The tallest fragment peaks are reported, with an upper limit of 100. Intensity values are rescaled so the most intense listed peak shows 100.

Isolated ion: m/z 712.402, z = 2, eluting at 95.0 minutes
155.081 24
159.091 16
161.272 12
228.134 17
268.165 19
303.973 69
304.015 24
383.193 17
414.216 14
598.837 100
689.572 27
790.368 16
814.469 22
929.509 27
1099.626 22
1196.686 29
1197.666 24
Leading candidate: LNPGIDILWTGPK (90%)
Modified residues: none
Chemical formula: C67H106N16O18
Intensity explained: 61%
Protein's organism: Danio rerio
Measured neutral mass: 1422.789 Da
Peak labels: 155.081: internal-PG, 159.091: Imm-W, 228.134: b2, 268.165: internal-PGI, 383.193: internal-PGID, 598.837: y11 2+, 814.469: y7, 929.509: y8, 1099.626: y10, 1196.686: y11

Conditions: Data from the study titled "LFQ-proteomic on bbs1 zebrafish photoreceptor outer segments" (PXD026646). The sample was prepared from Danio rerio. Experimental condition: material: photoreceptor outer segments (retina); genotype: bbs1 knockout; time: adult, 5 months; extract: sucrose gradient enriched outer segments. Protein digestion was performed with trypsin. The measurements used Q Exactive HF as the mass spectrometer and HCD for fragmentation.